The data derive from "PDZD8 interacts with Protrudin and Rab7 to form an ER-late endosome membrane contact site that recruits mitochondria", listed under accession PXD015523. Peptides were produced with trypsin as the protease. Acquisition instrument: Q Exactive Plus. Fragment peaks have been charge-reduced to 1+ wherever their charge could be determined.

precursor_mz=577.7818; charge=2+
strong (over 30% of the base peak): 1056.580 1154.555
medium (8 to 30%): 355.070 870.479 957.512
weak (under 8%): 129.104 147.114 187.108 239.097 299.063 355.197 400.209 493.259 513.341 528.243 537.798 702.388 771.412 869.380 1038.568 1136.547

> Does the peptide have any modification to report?
Yes (phosphorylation on S4).

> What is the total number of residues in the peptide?
11 residues.

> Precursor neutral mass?
Take the m/z, subtract 1.00728, multiply what remains by 2, and you get 1153.549 Da.

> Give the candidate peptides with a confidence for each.
VSVS(+79.97)PGRTSGK
P(correct): 0.98

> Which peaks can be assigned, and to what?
{"y1+": 147.11, "b2+": 187.11, "b4-H3PO4+": 355.20, "y10++": 528.24, "y7+": 702.39, "y8-H3PO4+": 771.41, "y8+": 869.38, "y9-H3PO4+": 870.48, "y10-H3PO4+": 957.51, "precursor+": 1154.56}

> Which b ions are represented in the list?
b2.